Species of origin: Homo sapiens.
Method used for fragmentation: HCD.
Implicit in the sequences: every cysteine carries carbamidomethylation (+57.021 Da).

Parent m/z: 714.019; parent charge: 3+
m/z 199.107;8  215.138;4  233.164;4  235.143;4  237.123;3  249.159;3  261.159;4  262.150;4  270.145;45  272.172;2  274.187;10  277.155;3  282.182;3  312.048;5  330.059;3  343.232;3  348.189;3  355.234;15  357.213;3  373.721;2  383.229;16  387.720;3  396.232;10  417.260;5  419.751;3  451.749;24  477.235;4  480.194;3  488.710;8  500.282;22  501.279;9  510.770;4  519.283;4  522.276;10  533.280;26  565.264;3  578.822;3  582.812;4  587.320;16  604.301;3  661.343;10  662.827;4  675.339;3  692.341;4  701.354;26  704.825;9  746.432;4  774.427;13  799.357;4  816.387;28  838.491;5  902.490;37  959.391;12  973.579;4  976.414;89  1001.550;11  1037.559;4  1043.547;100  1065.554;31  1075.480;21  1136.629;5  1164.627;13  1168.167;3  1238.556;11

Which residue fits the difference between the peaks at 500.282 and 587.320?
They sit 87.038 apart, and that matches serine (S) (residue mass 87.032).

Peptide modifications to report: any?
Yes, report oxidation on M5.

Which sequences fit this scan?
* FLRPM(ox)LQYVCDNSPEVR | very high, 99%

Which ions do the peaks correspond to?
mz,ion
233.164,a2+
261.159,b2+
274.187,y2+
387.720,b6++
417.260,b3+
451.749,b7++
480.194,y8-NH3++
488.710,y8++
500.282,y4+
533.280,b8++
582.812,b9++
587.320,y5+
661.343,b5+
662.827,b10++
701.354,y6+
746.432,a6+
774.427,b6+
799.357,y7-NH3+
816.387,y7+
838.491,b7-CH4SO+
902.490,b7+
959.391,y8-NH3+
976.414,y8+
1001.550,b8-CH4SO+
1037.559,a8+
1065.554,b8+
1075.480,y9+
1136.629,a9+
1164.627,b9+
1238.556,y10+

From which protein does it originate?
Importin-5 (IPO5, O00410), residues 906 to 922.